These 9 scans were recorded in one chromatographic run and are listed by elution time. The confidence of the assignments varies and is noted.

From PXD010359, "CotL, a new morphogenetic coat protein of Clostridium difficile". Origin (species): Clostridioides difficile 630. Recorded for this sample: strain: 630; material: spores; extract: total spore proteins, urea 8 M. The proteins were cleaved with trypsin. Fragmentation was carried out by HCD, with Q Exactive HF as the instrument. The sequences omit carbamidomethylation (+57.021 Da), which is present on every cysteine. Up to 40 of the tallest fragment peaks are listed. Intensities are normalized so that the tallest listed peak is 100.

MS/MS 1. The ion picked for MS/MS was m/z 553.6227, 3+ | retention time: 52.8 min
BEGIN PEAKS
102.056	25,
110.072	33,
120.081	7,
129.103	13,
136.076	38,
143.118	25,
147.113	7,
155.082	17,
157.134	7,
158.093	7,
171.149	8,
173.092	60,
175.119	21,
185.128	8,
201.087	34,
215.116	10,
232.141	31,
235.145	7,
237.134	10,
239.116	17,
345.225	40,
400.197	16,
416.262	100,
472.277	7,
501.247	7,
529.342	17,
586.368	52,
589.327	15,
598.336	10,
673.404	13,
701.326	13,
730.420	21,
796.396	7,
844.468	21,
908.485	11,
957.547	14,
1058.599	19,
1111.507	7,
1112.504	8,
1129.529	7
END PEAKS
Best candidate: AEYVHTLNGSGLAIGR via the M+1 peak, probability 90%
Assigned peaks: y1 at 175.12; y2 at 232.14; y3 at 345.23; y4 at 416.26; y5 at 529.34; y6 at 586.37; y7 at 673.40; y8 at 730.42; y9 at 844.47; y10 at 957.55; y11 at 1058.60; y12²⁺ at 598.34; b2 at 201.09; b6 at 701.33; b11 at 1129.53; y1-NH3 at 158.09; y2-NH3 at 215.12; y12-H2O²⁺ at 589.33; b7-H2O at 796.40; b11-NH3 at 1112.50; a2 at 173.09; internal LA-CO at 157.13; internal LA at 185.13; internal VH at 237.13; internal HT at 239.12; internal YVH at 400.20; internal YVHT at 501.25; E immonium at 102.06; H immonium at 110.07; Y immonium at 136.08

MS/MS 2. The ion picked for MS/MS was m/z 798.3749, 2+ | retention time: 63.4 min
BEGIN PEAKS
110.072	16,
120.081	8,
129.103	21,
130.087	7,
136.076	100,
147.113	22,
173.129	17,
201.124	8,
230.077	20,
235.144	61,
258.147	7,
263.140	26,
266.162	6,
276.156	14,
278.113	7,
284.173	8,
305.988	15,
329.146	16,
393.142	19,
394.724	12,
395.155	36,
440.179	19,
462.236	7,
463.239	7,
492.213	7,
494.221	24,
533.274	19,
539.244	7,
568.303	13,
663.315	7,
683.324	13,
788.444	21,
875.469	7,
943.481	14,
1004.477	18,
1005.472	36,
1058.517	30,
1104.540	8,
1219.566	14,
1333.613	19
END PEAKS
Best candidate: VYNDVNDLEAWEK via the M+1 peak, probability 65% or VYNDVN(deam)DLEAWEK, probability 35%
Deamidation and a 13C precursor both add about 1 Da.
Assigned peaks, taking the likeliest candidate: y1 at 147.11; y2 at 276.16; y3 at 462.24; y4 at 533.27; y8 at 1004.48; b2 at 263.14; b4 at 492.21; y1-H2O at 129.10; y1-NH3 at 130.09; y2-H2O at 258.15; a2 at 235.14; internal ND at 230.08; internal YN at 278.11; internal NDV at 329.15; internal YND at 393.14; Y immonium at 136.08; y8+i at 1005.47

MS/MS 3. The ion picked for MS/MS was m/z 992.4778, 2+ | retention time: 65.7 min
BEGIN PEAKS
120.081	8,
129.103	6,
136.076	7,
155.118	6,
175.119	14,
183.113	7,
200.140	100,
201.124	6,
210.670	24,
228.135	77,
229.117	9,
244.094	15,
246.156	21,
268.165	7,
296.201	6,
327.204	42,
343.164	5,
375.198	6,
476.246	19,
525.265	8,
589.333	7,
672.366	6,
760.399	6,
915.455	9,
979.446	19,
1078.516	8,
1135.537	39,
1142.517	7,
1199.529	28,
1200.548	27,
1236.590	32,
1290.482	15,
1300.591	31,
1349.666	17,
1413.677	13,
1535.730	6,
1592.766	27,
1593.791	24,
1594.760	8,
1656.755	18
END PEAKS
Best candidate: NLVGGELTGYNEM(ox)LTEAR via the M+1 peak, probability 99%
Assigned peaks: y1 at 175.12; y2 at 246.16; y3 at 375.20; y4 at 476.25; y5 at 589.33; y8 at 979.45; y9 at 1142.52; y10 at 1199.53; y11 at 1300.59; y12 at 1413.68; y15 at 1656.76; b2 at 228.14; b3 at 327.20; y6-CH4SO at 672.37; y8-CH4SO at 915.46; y9-CH4SO at 1078.52; y10-CH4SO at 1135.54; y11-CH4SO at 1236.59; y12-CH4SO at 1349.67; y14-CH4SO at 1535.73; y15-CH4SO at 1592.77; a2 at 200.14; internal NE at 244.09; internal VGGE at 343.16; Y immonium at 136.08

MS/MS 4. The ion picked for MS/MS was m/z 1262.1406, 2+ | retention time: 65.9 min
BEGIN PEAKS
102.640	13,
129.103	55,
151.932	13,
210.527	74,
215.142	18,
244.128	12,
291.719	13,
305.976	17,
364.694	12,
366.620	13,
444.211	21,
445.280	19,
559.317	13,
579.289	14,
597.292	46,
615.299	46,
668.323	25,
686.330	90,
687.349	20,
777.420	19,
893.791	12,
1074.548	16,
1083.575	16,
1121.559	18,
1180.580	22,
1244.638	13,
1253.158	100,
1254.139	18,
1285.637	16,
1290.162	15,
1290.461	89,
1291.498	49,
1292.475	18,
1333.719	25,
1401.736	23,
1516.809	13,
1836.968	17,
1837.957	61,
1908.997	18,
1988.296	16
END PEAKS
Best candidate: ELDKEAPYKDIVNTEFANNAIK via the M+1 peak, probability 90%
Assigned peaks: y4 at 445.28; y5 at 559.32; y7 at 777.42; y10 at 1121.56; y12 at 1333.72; y16 at 1836.97; b5 at 615.30; b6 at 686.33; b9 at 1074.55; b12 at 1401.74; y1-H2O at 129.10; b5-H2O at 597.29; b6-H2O at 668.32; b11-NH3 at 1285.64; a2 at 215.14; internal DKEA at 444.21; y16+i at 1837.96

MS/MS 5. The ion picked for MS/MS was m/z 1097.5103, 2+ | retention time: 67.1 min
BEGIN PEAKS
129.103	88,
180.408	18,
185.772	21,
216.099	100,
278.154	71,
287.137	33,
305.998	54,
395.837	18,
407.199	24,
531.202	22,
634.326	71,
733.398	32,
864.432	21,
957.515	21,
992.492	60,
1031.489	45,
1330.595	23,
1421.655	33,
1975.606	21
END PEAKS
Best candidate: NTAEDLKDDAQGAMVNLEMK via the M+1 peak, probability 99%
Assigned peaks: y2 at 278.15; y3 at 407.20; y5 at 634.33; y6 at 733.40; y7 at 864.43; y9 at 992.49; y13 at 1421.66; b2 at 216.10; b3 at 287.14; b5 at 531.20; y1-H2O at 129.10; y19-NH3²⁺ at 1031.49

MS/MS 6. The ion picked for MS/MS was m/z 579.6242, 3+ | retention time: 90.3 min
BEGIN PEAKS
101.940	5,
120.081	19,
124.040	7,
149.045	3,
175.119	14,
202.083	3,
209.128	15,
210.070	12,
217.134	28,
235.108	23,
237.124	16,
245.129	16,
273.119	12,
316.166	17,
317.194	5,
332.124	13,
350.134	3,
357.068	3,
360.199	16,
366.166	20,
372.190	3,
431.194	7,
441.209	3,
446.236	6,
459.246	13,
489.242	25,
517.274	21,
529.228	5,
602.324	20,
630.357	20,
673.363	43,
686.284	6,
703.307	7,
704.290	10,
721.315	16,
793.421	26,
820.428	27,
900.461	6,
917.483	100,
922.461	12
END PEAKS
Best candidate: N(deam)FSVSNAVPFAIEANR, probability 98%
Assigned peaks: y1 at 175.12; y3 at 360.20; y4 at 489.24; y5 at 602.32; y6 at 673.36; y7 at 820.43; y8 at 917.48; y8²⁺ at 459.25; b3 at 350.13; b7 at 721.32; y8-NH3 at 900.46; b3-H2O at 332.12; b4-H2O at 431.19; b7-H2O at 703.31; b7-NH3 at 704.29; a2 at 235.11; internal SN at 202.08; internal PF-CO at 217.13; internal PF at 245.13; internal SNA at 273.12; internal PFA at 316.17; internal VSNA at 372.19; F immonium at 120.08

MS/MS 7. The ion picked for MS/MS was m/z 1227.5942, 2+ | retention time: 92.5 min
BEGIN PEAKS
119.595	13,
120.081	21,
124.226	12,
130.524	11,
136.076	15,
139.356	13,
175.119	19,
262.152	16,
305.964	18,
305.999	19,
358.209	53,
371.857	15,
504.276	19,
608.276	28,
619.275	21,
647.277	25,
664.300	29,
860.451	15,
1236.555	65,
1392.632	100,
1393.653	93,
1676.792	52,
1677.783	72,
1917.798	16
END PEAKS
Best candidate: SSFDNLIGNIGVCSENLEELSR via the M+1 peak, probability 90%
Assigned peaks: y1 at 175.12; y2 at 262.15; y4 at 504.28; y7 at 860.45; y10 at 1236.56; y12 at 1392.63; y15 at 1676.79; b6 at 664.30; y3-NH3 at 358.21; b6-NH3 at 647.28; F immonium at 120.08; y15+i at 1677.78

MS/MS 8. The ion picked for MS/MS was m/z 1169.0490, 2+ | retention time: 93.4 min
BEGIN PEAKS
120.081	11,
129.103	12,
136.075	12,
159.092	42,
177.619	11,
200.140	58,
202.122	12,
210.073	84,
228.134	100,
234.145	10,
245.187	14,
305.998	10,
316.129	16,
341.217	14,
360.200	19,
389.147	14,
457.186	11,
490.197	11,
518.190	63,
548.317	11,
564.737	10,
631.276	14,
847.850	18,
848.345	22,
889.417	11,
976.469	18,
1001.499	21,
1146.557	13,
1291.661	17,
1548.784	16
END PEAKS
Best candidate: SDWEIKELCCDSNGAVLNII via the M+1 peak, probability 85% or something else, probability 15%
Assigned peaks: y2 at 245.19; b3 at 389.15; b4 at 518.19; b5 at 631.28; b8 at 1001.50; b14²⁺ at 847.85; a4 at 490.20; internal GAV at 228.13; W immonium at 159.09; b14²⁺+i at 848.35

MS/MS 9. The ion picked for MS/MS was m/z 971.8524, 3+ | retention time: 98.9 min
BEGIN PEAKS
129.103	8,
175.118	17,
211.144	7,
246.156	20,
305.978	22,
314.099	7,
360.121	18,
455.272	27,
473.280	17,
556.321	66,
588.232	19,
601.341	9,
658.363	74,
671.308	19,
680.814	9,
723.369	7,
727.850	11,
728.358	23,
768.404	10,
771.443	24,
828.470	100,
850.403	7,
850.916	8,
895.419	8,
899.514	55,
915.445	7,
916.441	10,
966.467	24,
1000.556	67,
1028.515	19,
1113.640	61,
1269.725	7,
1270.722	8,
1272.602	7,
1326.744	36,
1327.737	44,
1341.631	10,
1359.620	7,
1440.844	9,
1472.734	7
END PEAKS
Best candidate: RANITPDM(ox)IDESLLGGVLTAGLGQNIAR via the M+2 peak, probability 99%
Assigned peaks: y1 at 175.12; y2 at 246.16; y4 at 473.28; y5 at 601.34; y6 at 658.36; y7 at 771.44; y8 at 828.47; y9 at 899.51; y10 at 1000.56; y11 at 1113.64; y13 at 1269.73; y14 at 1326.74; b4 at 455.27; b5 at 556.32; b7 at 768.40; b8 at 915.45; b9 at 1028.52; b11 at 1272.60; b12 at 1359.62; b16²⁺ at 850.40; b12-H2O at 1341.63; b12-H2O²⁺ at 671.31; b13-H2O²⁺ at 727.85; internal PDM(ox) at 360.12; internal PDM(ox)ID at 588.23; b8+i at 916.44; y13+i at 1270.72; y14+i at 1327.74